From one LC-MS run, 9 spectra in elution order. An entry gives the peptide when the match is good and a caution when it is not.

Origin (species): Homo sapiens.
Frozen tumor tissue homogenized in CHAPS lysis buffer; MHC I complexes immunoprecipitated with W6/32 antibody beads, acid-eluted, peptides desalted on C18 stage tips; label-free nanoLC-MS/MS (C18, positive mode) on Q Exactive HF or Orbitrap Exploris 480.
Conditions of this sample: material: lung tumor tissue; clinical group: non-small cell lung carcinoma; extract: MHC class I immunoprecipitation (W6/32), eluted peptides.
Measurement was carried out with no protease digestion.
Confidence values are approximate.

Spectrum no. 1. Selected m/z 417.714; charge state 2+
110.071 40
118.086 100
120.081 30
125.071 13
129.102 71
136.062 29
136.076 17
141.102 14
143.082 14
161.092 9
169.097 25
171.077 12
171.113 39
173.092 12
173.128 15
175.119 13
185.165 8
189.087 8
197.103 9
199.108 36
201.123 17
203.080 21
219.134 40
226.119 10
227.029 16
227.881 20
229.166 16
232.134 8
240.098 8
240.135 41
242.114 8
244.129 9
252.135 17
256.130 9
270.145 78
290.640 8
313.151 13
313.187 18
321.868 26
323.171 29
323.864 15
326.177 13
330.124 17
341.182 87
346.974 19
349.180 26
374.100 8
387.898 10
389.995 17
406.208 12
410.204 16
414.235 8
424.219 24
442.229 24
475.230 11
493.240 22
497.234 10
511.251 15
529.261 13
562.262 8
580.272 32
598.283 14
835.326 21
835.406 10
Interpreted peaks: 118.086 y(1) +V, 219.134 y(2) +T, 199.108 b(2) +TP, 270.145 b(3) +A, 341.182 b(4) +A, 442.229 b(5) +T, 529.261 b(6) +S, 201.123 y(2)-H2O, 252.135 b(3)-H2O, 323.171 b(4)-H2O, 424.219 b(5)-H2O, 511.251 b(6)-H2O, 598.283 b(7)-H2O, 171.113 a(2), 313.187 a(4), 414.235 a(5), 226.119 internal AAT-H2O, 240.135 internal PAA, 244.129 internal AAT
Proposed sequence: TPAATSSTV
Assignment confidence: 98%
Not ruled out: none in contention

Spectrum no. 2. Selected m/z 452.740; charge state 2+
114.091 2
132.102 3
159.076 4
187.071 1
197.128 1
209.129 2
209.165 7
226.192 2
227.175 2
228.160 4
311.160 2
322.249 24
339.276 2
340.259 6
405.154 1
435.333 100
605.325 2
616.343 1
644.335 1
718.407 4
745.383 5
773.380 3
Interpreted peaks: 132.102 y(1) +I, 605.325 y(5), 718.407 y(6) +I, 187.071 b(2) +DA, 644.335 b(6), 773.380 b(7) +E, 114.091 y(1)-H2O, 159.076 a(2), 616.343 a(6), 745.383 a(7)
Proposed sequence: DAIRTSEI
Assignment confidence: 85%
Not ruled out: something else - 15%

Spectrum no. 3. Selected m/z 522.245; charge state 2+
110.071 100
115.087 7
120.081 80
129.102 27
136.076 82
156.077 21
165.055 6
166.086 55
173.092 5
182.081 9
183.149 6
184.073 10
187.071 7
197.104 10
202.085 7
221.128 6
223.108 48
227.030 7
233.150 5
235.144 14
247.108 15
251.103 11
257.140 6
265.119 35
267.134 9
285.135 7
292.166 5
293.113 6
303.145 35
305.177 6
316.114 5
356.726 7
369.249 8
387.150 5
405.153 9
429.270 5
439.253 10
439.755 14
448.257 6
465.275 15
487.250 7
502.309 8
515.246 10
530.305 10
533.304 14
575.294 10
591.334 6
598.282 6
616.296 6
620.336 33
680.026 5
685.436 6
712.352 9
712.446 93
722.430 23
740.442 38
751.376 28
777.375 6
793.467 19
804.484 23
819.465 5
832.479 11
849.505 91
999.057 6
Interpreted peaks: 533.304 y(5), 620.336 y(6) +S, 751.376 y(7) +M, 293.113 b(2) +EY, 265.119 a(2), 136.076 immonium Y
Proposed sequence: EYMSSARSL
Assignment confidence: 60%
Not ruled out: something else - 40%
Likely also present: SYAPRHVTL, 2+, precursor 522.29. Ions: 233.150 y(2), 251.103 b(2), 575.294 b(5), 712.352 b(6), 722.430 y(6), 793.467 y(7)

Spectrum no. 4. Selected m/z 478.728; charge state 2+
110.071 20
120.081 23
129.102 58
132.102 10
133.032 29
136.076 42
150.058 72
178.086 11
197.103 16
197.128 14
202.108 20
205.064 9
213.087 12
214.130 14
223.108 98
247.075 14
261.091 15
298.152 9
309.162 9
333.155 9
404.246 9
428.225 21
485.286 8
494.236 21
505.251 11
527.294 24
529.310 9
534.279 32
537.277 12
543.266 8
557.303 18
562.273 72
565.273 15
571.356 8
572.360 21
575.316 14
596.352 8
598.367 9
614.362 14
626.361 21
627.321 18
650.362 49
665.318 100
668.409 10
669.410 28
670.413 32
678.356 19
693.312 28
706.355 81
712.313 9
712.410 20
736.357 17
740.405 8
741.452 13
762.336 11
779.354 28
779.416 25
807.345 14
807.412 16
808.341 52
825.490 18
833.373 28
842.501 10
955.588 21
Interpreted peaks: 150.058 y(1) +M, 706.355 y(6), 494.236 b(4), 565.273 b(5) +A, 678.356 b(6) +L, 261.091 y(2)-H2O, 223.108 a(2), 537.277 a(5), 650.362 a(6), 136.076 immonium Y
Proposed sequence: SYSRALEM
Assignment confidence: 95%
Not ruled out: none in contention

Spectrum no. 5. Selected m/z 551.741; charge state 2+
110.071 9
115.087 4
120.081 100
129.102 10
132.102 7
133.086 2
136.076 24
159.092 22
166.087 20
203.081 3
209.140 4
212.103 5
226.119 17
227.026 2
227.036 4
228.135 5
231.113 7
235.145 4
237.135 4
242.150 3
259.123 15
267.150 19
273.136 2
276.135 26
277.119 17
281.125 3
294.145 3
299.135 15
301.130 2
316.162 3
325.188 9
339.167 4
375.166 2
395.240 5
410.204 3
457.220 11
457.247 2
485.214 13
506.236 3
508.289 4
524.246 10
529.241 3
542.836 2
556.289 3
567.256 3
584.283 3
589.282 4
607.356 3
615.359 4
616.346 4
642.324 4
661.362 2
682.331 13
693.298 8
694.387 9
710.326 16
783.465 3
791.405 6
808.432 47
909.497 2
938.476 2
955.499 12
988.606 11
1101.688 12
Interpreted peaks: none
Proposed sequence: no confident match

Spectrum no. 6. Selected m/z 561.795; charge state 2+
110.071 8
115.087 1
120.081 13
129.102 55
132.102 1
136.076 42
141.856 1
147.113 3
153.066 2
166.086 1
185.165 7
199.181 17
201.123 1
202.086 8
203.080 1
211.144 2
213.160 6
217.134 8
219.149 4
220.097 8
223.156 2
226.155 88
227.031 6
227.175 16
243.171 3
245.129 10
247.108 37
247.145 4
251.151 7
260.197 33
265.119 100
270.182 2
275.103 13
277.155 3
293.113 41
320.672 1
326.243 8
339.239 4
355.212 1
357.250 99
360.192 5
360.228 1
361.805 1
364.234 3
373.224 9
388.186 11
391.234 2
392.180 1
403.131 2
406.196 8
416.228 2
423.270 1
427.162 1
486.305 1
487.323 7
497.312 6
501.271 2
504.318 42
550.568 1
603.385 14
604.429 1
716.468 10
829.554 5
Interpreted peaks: none
Proposed sequence: unknown
Seems to contain ions of: EYLIVFPKL, 2+, precursor 561.33. Ions: 132.102 y(1), 260.197 y(2), 293.113 b(2), 357.250 y(3), 406.196 b(3), 504.318 y(4), 603.385 y(5), 716.468 y(6), 829.554 y(7)

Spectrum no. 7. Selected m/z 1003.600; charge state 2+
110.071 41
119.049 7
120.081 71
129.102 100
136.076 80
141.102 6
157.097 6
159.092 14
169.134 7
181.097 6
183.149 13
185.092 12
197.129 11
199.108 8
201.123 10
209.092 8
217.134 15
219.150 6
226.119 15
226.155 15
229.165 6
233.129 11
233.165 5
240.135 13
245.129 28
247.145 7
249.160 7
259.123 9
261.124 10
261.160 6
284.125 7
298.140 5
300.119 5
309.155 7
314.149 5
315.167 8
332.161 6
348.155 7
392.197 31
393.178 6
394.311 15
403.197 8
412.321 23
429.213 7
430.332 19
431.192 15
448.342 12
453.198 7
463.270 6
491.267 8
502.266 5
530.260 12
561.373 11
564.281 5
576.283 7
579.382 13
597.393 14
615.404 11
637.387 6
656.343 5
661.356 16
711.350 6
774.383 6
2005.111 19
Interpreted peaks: none
Proposed sequence: unknown

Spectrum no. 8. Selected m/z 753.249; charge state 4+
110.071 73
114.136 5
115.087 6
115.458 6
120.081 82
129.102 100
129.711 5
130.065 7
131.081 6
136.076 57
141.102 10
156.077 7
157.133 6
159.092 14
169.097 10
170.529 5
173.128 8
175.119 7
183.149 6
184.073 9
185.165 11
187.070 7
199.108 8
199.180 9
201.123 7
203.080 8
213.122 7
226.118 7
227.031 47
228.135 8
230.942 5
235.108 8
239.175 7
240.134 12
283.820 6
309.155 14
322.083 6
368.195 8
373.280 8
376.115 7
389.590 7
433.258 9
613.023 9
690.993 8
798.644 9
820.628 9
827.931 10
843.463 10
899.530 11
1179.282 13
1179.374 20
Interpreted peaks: none
Proposed sequence: no confident match

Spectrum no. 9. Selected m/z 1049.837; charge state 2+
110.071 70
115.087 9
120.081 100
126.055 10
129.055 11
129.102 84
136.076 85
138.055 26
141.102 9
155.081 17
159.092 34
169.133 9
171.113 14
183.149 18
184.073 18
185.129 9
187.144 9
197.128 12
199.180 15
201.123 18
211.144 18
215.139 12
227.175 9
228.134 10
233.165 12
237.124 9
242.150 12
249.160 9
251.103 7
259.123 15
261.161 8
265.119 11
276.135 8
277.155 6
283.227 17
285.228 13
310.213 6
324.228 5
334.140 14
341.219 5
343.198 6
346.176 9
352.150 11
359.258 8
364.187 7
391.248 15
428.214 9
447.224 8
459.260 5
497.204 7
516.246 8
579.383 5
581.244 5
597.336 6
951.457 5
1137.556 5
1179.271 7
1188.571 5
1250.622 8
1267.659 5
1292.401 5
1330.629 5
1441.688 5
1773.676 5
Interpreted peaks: none
Proposed sequence: no reliable match